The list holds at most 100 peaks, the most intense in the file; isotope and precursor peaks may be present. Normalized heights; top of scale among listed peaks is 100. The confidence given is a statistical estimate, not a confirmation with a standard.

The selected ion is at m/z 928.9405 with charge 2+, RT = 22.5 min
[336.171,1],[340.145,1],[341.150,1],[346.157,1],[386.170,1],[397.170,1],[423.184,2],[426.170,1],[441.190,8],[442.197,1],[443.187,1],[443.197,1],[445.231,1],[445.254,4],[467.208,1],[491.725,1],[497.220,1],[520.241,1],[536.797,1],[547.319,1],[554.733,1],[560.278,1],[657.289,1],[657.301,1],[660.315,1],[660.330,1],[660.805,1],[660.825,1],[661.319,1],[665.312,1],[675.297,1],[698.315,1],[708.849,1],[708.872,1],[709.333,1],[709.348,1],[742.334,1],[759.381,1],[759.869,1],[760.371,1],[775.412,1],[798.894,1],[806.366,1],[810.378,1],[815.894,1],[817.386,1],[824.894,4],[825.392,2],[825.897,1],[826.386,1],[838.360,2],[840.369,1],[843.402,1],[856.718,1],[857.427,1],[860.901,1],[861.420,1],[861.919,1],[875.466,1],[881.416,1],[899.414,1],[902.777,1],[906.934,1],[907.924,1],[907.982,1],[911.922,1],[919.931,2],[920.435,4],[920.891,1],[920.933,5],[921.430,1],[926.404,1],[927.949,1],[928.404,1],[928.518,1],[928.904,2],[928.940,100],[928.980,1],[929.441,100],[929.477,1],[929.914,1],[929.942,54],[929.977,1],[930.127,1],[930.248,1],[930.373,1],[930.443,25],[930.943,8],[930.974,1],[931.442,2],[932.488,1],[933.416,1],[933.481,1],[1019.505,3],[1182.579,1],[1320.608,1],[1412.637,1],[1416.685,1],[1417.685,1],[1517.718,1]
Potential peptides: {"HAMTPHYSGTTLDAQAR": "high"}
Modified residues: none | Elemental formula: C78H121N25O26S | Theoretical neutral mass: 1855.8635 Da | Mass error: +1.6 ppm | Matched intensity: 81% | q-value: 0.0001 | Order not fixed by the main ion series: H1-A2, T10-L12, A16-R17
Ions assigned: 929.441 [precursor^2 isotope]; 928.940 [precursor^2]; 929.942 [precursor^2 2nd isotope]; 441.190 [b4]; 920.933 [precursor-NH3^2 isotope]; 824.894 [y15^2]; 445.254 [y4]; 920.435 [precursor-NH3^2]; 1019.505 [y10]; 919.931 [precursor-H2O^2]; 423.184 [b4-H2O]; 825.392 [y15^2 isotope]; 838.360 [b7]; 675.297 [b6]; 709.348 [y13^2 isotope]; 932.488 [y9]; 340.145 [b3]; 708.849 [y13^2]; 1417.685 [y13 isotope]; 560.278 [y5]; 386.170 [internal DAQA]; 759.381 [y14^2]; 442.197 [b4 isotope]; 1517.718 [y14]; 1416.685 [y13]; 520.241 [b5-H2O]; 341.150 [b3 isotope]; 1182.579 [y11]; 467.208 [internal MTPH]; 806.366 [b15^2]; 875.466 [y8]; 657.289 [b6-H2O]; 815.894 [y15-H2O^2]; 921.430 [precursor-NH3^2 2nd isotope]; 810.378 [a7]; 825.897 [y15^2 2nd isotope]; 660.315 [y12^2]; 1412.637 [b13]; 742.334 [b14^2]

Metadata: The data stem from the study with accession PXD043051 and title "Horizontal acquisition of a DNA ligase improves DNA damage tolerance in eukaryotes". The analysed material came from Adineta vaga. Sample conditions: material: whole animal soluble protein extract. The peptides result from digestion with trypsin. MS/MS acquired on timsTOF Pro.